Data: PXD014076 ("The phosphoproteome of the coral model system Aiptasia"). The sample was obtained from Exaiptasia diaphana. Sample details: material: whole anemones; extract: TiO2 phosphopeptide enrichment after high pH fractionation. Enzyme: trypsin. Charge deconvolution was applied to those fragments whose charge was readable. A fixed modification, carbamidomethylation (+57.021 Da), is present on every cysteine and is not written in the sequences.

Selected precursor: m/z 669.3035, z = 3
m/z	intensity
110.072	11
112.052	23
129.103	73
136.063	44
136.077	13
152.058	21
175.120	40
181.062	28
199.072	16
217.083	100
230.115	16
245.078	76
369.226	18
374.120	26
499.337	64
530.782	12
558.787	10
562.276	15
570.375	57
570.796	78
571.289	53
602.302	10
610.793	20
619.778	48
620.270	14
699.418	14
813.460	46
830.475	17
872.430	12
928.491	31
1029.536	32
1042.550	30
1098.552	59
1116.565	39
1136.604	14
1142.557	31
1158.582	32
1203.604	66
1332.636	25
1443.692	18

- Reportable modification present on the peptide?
  None.

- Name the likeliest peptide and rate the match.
  DEEATQESSTDNEAPVKR
Chance of being right: 99%
Lower-ranked matches: none close

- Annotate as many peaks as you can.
    175.120 y1
  217.083 a2
  230.115 internal TQ
  245.078 b2
  374.120 b3
  499.337 y4
  558.787 y10 2+
  570.375 y5
  602.302 y11 2+
  699.418 y6
  813.460 y7
  928.491 y8
  1029.536 y9
  1098.552 y10-H2O
  1116.565 y10
  1203.604 y11
  1332.636 y12

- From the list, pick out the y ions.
  y1, y4, y5, y6, y7, y8, y9, y10, y11 and y12.